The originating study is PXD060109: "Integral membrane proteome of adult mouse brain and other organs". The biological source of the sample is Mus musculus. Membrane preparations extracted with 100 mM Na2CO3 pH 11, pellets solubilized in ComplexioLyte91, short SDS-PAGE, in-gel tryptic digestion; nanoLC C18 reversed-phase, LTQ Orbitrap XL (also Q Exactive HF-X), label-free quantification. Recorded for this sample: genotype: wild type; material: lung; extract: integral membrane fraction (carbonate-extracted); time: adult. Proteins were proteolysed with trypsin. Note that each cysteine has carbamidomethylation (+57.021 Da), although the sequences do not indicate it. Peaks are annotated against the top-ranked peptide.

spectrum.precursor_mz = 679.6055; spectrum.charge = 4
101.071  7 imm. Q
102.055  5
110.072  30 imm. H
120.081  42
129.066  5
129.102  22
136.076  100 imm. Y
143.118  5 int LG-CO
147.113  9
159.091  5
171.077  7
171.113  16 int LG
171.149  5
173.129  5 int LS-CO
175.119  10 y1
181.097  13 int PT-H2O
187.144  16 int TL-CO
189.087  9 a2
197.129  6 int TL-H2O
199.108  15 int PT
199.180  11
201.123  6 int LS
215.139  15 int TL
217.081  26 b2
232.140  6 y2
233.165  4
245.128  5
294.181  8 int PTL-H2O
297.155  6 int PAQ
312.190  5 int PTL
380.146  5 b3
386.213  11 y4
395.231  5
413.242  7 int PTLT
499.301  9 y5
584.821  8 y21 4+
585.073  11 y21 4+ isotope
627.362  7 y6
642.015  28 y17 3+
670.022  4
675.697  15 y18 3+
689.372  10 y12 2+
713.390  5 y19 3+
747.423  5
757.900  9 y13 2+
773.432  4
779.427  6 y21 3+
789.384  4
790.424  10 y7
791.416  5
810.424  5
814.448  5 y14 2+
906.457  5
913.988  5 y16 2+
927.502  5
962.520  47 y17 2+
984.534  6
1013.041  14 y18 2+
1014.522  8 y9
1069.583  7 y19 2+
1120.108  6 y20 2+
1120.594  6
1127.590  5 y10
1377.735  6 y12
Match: TDYPTLTPAQLHHLLSHYQLGPGR - 99%
Modified residues: none; Calculated monoisotopic mass: 2714.3929 Da; Precursor mass error: +0.0 ppm; Intensity explained: 76%; Residues whose order the peaks leave open: T1-D2, A9-Q10, H13-L14, S16-H17, G21-P22